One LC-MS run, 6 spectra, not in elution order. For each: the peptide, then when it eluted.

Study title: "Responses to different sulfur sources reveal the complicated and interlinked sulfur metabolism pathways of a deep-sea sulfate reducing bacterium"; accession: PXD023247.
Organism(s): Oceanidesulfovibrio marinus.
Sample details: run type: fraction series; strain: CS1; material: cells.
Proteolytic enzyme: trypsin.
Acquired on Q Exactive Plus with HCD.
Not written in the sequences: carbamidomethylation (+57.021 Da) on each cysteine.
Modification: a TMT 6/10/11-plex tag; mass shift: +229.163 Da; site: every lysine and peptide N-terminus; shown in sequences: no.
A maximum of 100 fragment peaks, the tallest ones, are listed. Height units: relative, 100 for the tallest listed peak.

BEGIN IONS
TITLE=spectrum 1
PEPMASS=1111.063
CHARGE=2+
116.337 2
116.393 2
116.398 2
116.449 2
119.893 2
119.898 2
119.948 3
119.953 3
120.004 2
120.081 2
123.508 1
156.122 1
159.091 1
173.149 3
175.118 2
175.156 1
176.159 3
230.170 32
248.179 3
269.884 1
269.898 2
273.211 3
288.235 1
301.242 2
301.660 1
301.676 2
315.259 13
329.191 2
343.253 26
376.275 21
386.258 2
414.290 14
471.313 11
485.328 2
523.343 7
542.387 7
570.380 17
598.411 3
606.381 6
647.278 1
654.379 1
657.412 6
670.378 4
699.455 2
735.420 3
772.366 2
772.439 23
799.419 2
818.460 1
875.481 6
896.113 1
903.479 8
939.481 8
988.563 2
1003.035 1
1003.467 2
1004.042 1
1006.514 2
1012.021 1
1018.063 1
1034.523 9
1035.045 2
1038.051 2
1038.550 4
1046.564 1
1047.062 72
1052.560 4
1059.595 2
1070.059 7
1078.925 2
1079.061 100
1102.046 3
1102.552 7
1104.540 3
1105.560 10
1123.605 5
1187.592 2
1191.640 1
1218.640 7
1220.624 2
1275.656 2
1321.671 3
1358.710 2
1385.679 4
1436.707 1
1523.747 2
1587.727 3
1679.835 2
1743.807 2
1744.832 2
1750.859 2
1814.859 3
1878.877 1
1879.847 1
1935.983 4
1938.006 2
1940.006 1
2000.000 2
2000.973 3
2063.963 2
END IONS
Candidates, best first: {"IAGVSDMMALGM[Oxidation]EM[Oxidation]FK": "99%"}
Fragment matches: 1079.061 parent-CH4SO(2+), 230.170 whole tag, 343.253 b1, 772.439 b6, 376.275 y1, 570.380 b4, 414.290 b2, 315.259 a1, 471.313 b3, 1105.560 b9, 1034.523 b8, 939.481 y6-CH4SO, 903.479 b7, 1218.640 b10, 542.387 a4, 1102.552 parent-NH3(2+), 523.343 y2, 875.481 a7, 657.412 b5, 606.381 y3-CH4SO, 1123.605 y8-CH4SO, 670.378 y3, 1385.679 y10-CH4SO, 1052.560 y7-CH4SO, 1102.046 parent-H2O(2+), 735.420 y4-CH4SO, 1814.859 y15-CH4SO, 120.081 imm F, 799.419 y4, 1275.656 b11, 1187.592 y8, 1878.877 y15
Retention time: 52.6 min

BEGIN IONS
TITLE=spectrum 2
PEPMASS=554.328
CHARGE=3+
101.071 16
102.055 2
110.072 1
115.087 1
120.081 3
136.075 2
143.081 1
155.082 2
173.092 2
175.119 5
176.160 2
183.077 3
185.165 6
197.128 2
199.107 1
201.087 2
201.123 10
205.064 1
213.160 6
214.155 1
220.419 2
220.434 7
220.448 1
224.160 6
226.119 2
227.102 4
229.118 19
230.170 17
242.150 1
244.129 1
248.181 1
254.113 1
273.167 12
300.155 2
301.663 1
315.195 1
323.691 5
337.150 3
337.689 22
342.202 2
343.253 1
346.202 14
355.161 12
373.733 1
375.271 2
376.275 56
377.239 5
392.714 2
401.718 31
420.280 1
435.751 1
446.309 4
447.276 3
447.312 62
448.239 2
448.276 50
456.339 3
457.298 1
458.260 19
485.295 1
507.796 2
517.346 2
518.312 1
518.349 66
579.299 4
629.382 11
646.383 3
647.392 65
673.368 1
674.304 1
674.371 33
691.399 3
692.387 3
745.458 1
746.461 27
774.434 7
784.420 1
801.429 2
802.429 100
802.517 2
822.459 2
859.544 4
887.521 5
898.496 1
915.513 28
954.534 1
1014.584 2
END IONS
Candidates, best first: {"FAPEQIVEAAK": "99%"}
Fragment matches: 802.429 b5, 518.349 y3, 647.392 y4, 447.312 y2, 376.275 y1, 448.276 b2, 674.371 b4, 915.513 b6, 746.461 y5, 229.118 internal VE, 230.170 whole tag, 101.071 imm Q, 355.161 internal PEQ, 629.382 y4-H2O, 201.123 internal VE-CO, 774.434 a5, 185.165 internal IV-CO, 224.160 y2(2+), 213.160 internal IV, 377.239 b1, 887.521 a6, 227.102 internal PE, 859.544 y6, 120.081 imm F, 337.150 internal PEQ-H2O, 183.077 internal EA-H2O, 1014.584 b7, 102.055 imm E, 201.087 internal EA, 342.202 internal IVE, 300.155 internal VEA, 173.092 internal EA-CO, 420.280 a2, 143.081 internal AA, 784.420 b5-H2O, 315.195 y4-H2O(2+), 373.733 y5(2+), 214.155 internal QI-CO, 242.150 internal QI, 485.295 y7-H2O(2+), 199.107 internal PE-CO, 115.087 internal AA-CO
Retention time: 44.7 min

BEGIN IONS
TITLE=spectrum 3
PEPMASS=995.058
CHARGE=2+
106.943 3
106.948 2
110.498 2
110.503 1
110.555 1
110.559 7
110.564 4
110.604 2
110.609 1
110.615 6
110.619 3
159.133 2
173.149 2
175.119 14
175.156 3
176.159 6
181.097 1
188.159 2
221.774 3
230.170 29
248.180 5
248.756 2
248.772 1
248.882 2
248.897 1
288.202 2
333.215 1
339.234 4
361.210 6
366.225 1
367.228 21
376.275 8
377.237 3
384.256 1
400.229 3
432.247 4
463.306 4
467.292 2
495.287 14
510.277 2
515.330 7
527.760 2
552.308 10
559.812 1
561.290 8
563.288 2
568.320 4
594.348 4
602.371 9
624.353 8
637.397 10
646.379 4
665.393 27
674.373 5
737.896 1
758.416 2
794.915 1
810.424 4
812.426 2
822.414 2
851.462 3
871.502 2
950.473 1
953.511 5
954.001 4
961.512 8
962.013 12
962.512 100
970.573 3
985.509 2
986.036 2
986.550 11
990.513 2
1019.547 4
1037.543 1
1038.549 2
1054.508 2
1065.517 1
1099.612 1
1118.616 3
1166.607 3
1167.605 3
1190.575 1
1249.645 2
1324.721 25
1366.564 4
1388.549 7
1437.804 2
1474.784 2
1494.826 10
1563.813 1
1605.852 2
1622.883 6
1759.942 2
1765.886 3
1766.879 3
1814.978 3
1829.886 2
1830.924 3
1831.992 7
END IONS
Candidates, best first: {"HQGLPQEVLNENLLR": "99%"}
Fragment matches: 230.170 whole tag, 665.393 b4, 1324.721 y11, 367.228 b1, 495.287 b2, 175.119 y1, 986.550 parent-NH3(2+), 637.397 a4, 552.308 b3, 1494.826 y13, 515.330 y4, 1622.883 y14, 339.234 a1, 1019.547 b7, 851.462 b13(2+), 970.573 y8, 1118.616 b8, 871.502 y7, 758.416 y6, 1474.784 b11, 1605.852 y14-NH3, 1437.804 y12, 510.277 b7(2+), 467.292 a2, 288.202 y2, 559.812 b8(2+), 737.896 b11(2+), 1099.612 y9, 384.256 y3-NH3, 794.915 b12(2+)
Likely interfering peptide: MAEIM[Oxidation]GANISEMSK [z=2] - 376.275 y1, 432.247 b2, 463.306 y2, 561.290 b3, 594.348 y3, 674.373 b4, 810.424 y5, 1037.543 y7
Retention time: 37.3 min

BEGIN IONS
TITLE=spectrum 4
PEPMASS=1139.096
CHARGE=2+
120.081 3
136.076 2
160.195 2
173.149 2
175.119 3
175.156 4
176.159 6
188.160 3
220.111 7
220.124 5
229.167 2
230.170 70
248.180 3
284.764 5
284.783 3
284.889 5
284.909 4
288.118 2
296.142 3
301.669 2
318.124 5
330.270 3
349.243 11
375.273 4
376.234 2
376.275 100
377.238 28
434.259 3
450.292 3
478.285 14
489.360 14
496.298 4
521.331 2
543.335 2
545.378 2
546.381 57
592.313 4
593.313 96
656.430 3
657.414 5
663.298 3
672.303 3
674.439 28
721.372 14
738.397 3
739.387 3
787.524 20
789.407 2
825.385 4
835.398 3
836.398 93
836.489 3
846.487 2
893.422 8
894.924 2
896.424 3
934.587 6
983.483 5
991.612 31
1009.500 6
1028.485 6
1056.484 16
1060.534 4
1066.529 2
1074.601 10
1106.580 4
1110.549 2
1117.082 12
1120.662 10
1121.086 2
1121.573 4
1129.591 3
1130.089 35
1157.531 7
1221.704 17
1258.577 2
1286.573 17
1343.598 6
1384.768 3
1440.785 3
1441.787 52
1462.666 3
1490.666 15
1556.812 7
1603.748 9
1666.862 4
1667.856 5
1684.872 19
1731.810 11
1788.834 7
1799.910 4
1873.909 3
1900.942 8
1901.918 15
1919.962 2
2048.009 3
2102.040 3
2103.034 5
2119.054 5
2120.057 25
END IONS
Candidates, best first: {"FTDQDGYTEGFLQGIK": "99%"}
Fragment matches: 376.275 y1, 593.313 b3, 836.398 b5, 230.170 whole tag, 546.381 y3, 1441.787 y11, 1130.089 parent-H2O(2+), 991.612 y7, 377.238 b1, 674.439 y4, 787.524 y5, 1684.872 y13, 1221.704 y9, 1286.573 b9, 1056.484 b7, 1490.666 b11, 1901.918 b15, 478.285 b2, 489.360 y2, 721.372 b4, 349.243 a1, 1731.810 b13, 1120.662 y8, 1603.748 b12, 1900.942 y15, 893.422 b6, 1788.834 b14, 1157.531 b8, 1556.812 y12, 934.587 y6, 1343.598 b10, 1028.485 a7, 657.414 y4-NH3, 1667.856 y13-NH3, 1666.862 y13-H2O, 1799.910 y14, 120.081 imm F, 1384.768 y10, 1873.909 a15, 656.430 y4-H2O, 1462.666 a11, 450.292 a2, 288.118 internal TEG, 1258.577 a9, 136.076 imm Y
Retention time: 49.4 min

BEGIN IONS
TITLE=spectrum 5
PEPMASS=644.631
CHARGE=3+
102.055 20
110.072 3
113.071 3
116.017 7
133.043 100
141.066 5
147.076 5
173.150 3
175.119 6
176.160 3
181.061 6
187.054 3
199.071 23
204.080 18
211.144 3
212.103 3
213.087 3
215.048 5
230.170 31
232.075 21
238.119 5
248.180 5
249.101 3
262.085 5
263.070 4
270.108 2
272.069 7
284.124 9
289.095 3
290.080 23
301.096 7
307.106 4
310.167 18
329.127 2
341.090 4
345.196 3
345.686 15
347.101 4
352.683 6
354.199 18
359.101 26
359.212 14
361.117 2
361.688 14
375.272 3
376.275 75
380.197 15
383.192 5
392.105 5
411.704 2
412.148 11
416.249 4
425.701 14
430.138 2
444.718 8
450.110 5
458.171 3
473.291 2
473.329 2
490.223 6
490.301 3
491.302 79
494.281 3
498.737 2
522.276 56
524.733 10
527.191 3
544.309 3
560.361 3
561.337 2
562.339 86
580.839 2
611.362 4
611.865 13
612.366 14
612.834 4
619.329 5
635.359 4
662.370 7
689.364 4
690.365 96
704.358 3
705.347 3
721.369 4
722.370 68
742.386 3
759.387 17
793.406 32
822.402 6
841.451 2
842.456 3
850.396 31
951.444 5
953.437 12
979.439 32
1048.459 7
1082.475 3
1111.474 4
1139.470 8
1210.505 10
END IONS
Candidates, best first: {"EYPACECACADK": "99%"}
Fragment matches: 133.043 imm C(cam), 690.365 b4, 562.339 y3, 491.302 y2, 376.275 y1, 722.370 y4, 522.276 b2, 793.406 y5, 979.439 b6, 850.396 b5, 230.170 whole tag, 290.080 internal CE, 232.075 internal AC, 102.055 imm E, 204.080 internal AC-CO, 359.212 b1, 361.688 y4(2+), 953.437 y6, 1210.505 b8, 1139.470 b7, 662.370 a4, 272.069 internal CE-H2O, 822.402 a5, 352.683 y4-H2O(2+), 951.444 a6, 450.110 internal CEC, 262.085 internal CE-CO, 619.329 b3, 392.105 internal CAC, 1111.474 a7, 347.101 internal CAD, 494.281 a2, 1082.475 y7, 704.358 y4-H2O, 705.347 y4-NH3, 458.171 internal PACE, 473.291 y2-H2O, 361.117 internal ACE, 329.127 internal PAC
Retention time: 19.7 min

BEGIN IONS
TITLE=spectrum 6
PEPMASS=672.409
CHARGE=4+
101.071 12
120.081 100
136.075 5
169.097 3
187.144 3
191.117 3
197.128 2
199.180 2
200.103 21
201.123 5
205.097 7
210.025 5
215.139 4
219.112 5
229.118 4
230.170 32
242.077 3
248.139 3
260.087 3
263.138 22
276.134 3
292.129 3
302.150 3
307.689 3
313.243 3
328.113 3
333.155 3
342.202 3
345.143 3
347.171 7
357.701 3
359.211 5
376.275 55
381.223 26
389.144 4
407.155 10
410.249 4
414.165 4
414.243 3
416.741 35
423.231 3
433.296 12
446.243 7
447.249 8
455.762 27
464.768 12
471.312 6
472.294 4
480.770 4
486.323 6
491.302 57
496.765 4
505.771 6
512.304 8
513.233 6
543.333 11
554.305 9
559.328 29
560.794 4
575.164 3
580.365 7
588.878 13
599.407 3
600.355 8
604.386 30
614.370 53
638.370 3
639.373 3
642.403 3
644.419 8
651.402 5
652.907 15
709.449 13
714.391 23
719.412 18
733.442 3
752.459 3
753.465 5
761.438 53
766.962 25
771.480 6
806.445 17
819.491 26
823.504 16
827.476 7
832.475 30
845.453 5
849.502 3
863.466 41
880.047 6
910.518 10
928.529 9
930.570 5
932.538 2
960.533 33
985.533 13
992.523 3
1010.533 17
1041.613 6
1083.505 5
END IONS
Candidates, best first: {"LGAENITLIDIQKPAAFGK": "99%"}
Fragment matches: 120.081 imm F, 376.275 y1, 230.170 whole tag, 819.491 y6, 766.962 y10(2+), 714.391 b5, 823.504 y11(2+), 652.907 y8(2+), 588.878 y7(2+), 709.449 y9(2+), 101.071 imm Q, 433.296 y2, 910.518 b7-H2O, 928.529 b7, 600.355 b4, 347.171 internal AAFG, 827.476 b6, 580.365 y3, 880.047 y12(2+), 1041.613 b8, 471.312 b3, 930.570 y13(2+), 651.402 y4, 410.249 y6(2+), 599.407 internal IQK, 342.202 internal LID, 276.134 internal AFG
Retention time: 51.4 min